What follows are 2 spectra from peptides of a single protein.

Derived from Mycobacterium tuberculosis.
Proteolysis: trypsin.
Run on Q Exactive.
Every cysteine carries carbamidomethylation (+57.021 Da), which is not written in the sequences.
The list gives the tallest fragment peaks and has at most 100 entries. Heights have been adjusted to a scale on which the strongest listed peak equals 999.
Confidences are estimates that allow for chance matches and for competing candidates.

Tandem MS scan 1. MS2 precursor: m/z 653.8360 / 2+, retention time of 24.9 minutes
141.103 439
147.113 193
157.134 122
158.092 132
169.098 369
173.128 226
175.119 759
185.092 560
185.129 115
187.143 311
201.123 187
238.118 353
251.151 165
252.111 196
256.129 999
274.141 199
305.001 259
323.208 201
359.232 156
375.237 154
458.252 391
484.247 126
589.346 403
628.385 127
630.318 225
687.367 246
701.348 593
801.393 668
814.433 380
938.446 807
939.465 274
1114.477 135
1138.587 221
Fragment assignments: 175.119: y_1, 458.252: y_3, 687.367: y_5, 801.393: y_6, 938.446: y_7, 1138.587: y_9, 169.098: b_2, 256.129: b_3, 158.092: y_1-NH3, 238.118: b_3-H2O, 141.103: a_2, 173.128: int(SI-CO), 185.092: int(PS), 201.123: int(SI), 251.151: int(IH), 252.111: int(HN)
ID: APSIHNTQPWR
Certainty: firm

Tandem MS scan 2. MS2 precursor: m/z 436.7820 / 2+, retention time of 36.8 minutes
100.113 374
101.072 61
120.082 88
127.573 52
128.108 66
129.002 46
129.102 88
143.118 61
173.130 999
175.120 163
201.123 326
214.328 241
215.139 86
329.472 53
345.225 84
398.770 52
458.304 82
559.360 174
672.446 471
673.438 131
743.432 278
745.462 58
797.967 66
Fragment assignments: 175.120: y_1, 345.225: y_3, 458.304: y_4, 559.360: y_5, 672.446: y_6, 201.123: b_2, 173.130: a_2, 215.139: int(LT)
ID: TVLTLAVR
Certainty: firm

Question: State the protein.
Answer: Putative NAD(P)H nitroreductase Rv3131 (Rv3131, P9WIZ7).

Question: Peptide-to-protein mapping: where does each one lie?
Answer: TVLTLAVR (25-32), APSIHNTQPWR (33-43).

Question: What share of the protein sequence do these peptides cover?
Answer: Residues covered: 19; residues in the protein: 344; coverage: 6%.